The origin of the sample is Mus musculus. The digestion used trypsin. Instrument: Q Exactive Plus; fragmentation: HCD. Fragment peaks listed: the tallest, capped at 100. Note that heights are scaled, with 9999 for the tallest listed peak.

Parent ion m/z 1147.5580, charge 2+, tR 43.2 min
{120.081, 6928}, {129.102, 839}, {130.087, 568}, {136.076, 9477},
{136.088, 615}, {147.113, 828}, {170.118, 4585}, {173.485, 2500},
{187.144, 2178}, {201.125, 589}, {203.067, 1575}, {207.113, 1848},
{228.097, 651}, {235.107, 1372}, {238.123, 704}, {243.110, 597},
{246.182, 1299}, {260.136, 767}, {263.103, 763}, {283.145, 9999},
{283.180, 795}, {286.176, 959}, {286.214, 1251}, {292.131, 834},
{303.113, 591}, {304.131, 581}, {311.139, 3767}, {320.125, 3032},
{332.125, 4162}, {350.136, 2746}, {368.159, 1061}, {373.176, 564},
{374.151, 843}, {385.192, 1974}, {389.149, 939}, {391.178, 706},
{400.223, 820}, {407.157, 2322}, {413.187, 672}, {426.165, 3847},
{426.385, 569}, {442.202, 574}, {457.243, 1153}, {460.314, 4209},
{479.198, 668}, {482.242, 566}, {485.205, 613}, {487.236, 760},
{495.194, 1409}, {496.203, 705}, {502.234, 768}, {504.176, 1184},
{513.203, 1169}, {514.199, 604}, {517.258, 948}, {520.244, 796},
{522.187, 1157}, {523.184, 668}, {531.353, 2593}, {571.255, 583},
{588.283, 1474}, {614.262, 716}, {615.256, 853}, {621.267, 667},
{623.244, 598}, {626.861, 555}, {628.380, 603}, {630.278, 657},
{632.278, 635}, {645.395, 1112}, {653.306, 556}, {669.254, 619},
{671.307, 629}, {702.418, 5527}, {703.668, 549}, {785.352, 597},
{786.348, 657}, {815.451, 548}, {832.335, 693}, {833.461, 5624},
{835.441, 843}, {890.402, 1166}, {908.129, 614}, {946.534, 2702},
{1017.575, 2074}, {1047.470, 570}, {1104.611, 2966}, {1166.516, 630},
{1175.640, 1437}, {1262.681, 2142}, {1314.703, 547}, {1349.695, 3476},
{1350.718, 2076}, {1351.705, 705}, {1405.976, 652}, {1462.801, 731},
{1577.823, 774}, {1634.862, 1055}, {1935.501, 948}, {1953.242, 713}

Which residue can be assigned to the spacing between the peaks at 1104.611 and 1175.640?
With a residue mass of 71.037, alanine (A) matches the gap of 71.029.

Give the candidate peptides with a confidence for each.
YFDSFGDLSSASAIMGNAK[hydroxyisobutyryl]VK
P(correct): 0.90

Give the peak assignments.
283.145 (a2); 136.076 (imm. Y); 120.081 (imm. F); 833.461 (y7); 702.418 (y6); 460.314 (y3); 332.125 (FDS-H2O internal); 426.165 (b3); 311.139 (b2); 1349.695 (y13); 320.125 (FGD internal); 1104.611 (y10); 350.136 (FDS internal); 946.534 (y8); 531.353 (y4); 407.157 (DSFG internal); 1262.681 (y12); 1017.575 (y9); 207.113 (SF-CO internal); 203.067 (DS internal); 1175.640 (y11); 495.194 (b4-H2O); 235.107 (SF internal); 246.182 (y2); 513.203 (b4); 457.243 (GNAK[hydroxyisobutyryl] internal); 645.395 (y5); 1634.862 (y16); 286.176 (AK[hydroxyisobutyryl] internal); 374.151 (MGNA internal); 129.102 (y1-H2O); 292.131 (SFG internal); 147.113 (y1); 400.223 (NAK[hydroxyisobutyryl] internal); 1577.823 (y15); 263.103 (FD internal); 1462.801 (y14); 485.205 (a4); 243.110 (GNA internal); 303.113 (MGN internal); 201.125 (LS internal); 130.087 (y1-NH3); 373.176 (GDLS internal)

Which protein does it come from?
Hemoglobin subunit beta-1 (Hbb-b1, P02088), residues 42 to 62; number of other genes with the same peptide: 3.

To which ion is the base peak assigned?
The peak at m/z 283.145 comes from a2, that is, the first 2 residues (YF), charge 1+, minus CO.

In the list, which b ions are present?
b2, b3 and b4.